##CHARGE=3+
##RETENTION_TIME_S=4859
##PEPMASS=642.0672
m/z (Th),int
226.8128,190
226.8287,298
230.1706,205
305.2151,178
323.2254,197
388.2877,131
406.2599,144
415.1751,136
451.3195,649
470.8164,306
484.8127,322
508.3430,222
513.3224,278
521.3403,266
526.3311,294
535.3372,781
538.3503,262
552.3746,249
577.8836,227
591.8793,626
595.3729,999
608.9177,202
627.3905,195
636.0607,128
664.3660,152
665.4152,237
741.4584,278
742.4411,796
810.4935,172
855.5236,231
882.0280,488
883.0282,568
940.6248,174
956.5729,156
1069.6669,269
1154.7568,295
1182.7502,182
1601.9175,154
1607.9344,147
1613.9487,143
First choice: (+304.21)-RVPTPLTLFGSK(+304.21)
Probability correct: 99%
Close rivals: none close
Modifications: a TMTpro tag on the N-terminus and a TMTpro tag on K12 | Formula: C77[13C]14H152N18[15N]4O22 | Mass error: -0.3 ppm | Backbone bonds with an ion: 6 of 11 | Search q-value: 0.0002
Peak annotations: y3 at 595.3729, y4 at 742.4411, b7(2+) at 535.3372, y1 at 451.3195, b8(2+) at 591.8793, b6(2+) at 484.8127, a8 at 1154.7568, b7-18(2+) at 526.3311, b4-17 at 741.4584, b7 at 1069.6669, y2 at 538.3503, b9(2+) at 665.4152, b8 at 1182.7502, intact tag at 305.2151, y6 at 956.5729, parent-18(3+) at 636.0607

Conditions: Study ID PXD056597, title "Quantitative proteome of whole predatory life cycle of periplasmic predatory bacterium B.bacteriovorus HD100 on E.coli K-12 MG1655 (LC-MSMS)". The sample was taken from Bdellovibrio bacteriovorus HD100. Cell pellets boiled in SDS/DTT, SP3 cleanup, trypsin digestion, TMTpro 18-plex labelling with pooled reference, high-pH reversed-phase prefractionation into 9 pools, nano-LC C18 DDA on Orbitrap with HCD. Experimental condition: strain: HD100 and K-12 MG1655; material: cell pellet; genotype: wild type; medium: Ca/HEPES buffer. Digestion: trypsin. Note that the instrument was Orbitrap Fusion Lumos.